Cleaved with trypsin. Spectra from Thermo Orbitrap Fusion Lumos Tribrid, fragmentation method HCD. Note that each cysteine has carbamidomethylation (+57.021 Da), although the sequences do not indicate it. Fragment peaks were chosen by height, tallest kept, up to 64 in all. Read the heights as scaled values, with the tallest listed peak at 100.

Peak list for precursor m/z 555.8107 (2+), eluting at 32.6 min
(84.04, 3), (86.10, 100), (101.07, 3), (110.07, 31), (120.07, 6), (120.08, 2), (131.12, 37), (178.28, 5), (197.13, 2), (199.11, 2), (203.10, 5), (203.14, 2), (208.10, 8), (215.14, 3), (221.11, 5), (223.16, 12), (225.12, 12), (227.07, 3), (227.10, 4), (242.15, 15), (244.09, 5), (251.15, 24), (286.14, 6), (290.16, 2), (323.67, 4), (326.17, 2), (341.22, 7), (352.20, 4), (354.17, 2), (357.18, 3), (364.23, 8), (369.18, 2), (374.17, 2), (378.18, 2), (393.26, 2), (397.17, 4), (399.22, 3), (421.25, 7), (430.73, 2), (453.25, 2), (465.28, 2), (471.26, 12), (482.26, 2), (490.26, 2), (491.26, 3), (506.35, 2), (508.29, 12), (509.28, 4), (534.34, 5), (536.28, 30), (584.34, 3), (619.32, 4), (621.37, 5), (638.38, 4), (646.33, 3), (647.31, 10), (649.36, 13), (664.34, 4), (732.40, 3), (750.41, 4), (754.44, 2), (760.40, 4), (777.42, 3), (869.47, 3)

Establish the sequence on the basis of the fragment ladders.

Precursor m/z = 555.8107, charge = 2+, neutral mass = 1109.607 Da.

In the y series, reading runs from the C-terminus and begins at water plus a proton (19.018):
y1 120.07: +101.05 = T
y2 221.11: +101.04 = T
y4 471.26: +250.15 = a gap (could be H + L/I, in either order)
y5 584.34: +113.08 = L/I
y7 754.44: +170.10 = a gap (could be A + V, or G + L/I, in either order)
y8 869.47: +115.03 = D
Delta (MH+ - last y): 241.14 = a gap (could be L/I + Q, in either order)

Series: b; read from: N-terminus; start: a proton (1.007):
b2 242.15: +241.14 = a gap (could be L/I + Q, in either order)
b3 357.18: +115.03 = D
b? 777.42: +420.24 = an open gap
(MH+ - H2O) less the final b ion: 315.18 = an open gap

Given the precursor mass, the b ion at 777.42 and the y ion at 471.26 break bonds that are 137.06 apart: H
Given the precursor mass, the b ion at 777.42 and the y ion at 221.11 break bonds that are 113.09 apart: L/I

Reading, N- to C-terminus: (241.14 Da)D(170.10 Da)LHLTT (unresolved stretches are given as masses). Leu and Ile weigh the same, so both are written L.

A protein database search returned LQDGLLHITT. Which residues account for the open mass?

241.14 Da is LQ, whose residues add up to 241.143.
170.10 Da is GL, whose residues add up to 170.106.
Its calculated mass is 1109.608 Da, and the precursor gives 1109.607.

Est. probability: 0.99
Fragment annotation:
120.07,y1
221.11,y2
471.26,y4
584.34,y5
754.44,y7
869.47,y8
242.15,b2
357.18,b3
777.42,b7
203.10,y2-H2O
453.25,y4-H2O
490.26,y9-H2O++
225.12,b2-NH3
397.17,b4-NH3
760.40,b7-NH3
197.13,internal IT-H2O
215.14,internal IT
223.16,internal LH-CO
244.09,internal QD
251.15,internal LH
286.14,internal DGL
352.20,internal HIT
364.23,internal LLH
399.22,internal DGLL
421.25,internal GLLH
465.28,internal LHIT
84.04,imm(Q-NH3)
86.10,imm(L/I)
101.07,imm(Q)
110.07,imm(H)